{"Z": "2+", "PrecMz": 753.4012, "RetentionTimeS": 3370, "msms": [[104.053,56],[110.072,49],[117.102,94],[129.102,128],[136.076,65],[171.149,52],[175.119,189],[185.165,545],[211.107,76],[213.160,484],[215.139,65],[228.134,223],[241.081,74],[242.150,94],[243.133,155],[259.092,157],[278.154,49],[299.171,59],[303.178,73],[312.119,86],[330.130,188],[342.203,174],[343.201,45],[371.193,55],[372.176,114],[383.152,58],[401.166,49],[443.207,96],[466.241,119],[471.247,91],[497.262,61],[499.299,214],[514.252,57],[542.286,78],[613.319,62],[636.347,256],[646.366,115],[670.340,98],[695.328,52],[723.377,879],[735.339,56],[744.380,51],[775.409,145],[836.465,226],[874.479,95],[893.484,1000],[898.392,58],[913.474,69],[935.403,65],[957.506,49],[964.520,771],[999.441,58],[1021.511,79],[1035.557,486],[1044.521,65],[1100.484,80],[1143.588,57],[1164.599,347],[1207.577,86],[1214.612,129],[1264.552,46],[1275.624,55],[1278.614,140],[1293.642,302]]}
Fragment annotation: 175.119 (y1 +R); 303.178 (y2 +Q); 466.241 (y3 +Y); 636.347 (y5 +GL); 723.377 (y6 +S); 836.465 (y7 +I); 893.484 (y8 +G); 964.520 (y9 +A); 1035.557 (y10 +A); 1164.599 (y11 +E); 1293.642 (y12 +E); 213.160 (b2 +VL); 342.203 (b3 +E); 471.247 (b4 +E); 542.286 (b5 +A); 613.319 (b6 +A); 670.340 (b7 +G); 1275.624 (y12-H2O); 185.165 (a2); 215.139 (internal-LE-CO); 241.081 (internal-EE-H2O); 242.150 (internal-AGI); 243.133 (internal-LE); 259.092 (internal-EE); 312.119 (internal-EEA-H2O); 330.130 (internal-EEA); 372.176 (internal-LEE); 401.166 (internal-EEAA); 136.076 (immonium Y)
Call: VLEEAAGISGLYQR
Confidence: confident
Monoisotopic mass: 1504.7886 Da | Intensity explained: 72% | Bond coverage: 11 of 13 | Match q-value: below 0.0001 | Residues whose order the peaks leave open: V1-L2, G10-L11
Apparently also in the isolation window: LKDAQNTAAMLTTYNEVDMK, 3+, precursor 753.03. Ions: 278.154 (y2); 735.339 (y6); 898.392 (y7); 913.474 (b9); 999.441 (y8); 1044.521 (b10)

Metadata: In terms of species, the sample is from Paracoccus denitrificans SD1. The digesting enzyme was trypsin. Recorded with HCD fragmentation (instrument: Orbitrap Exploris 480).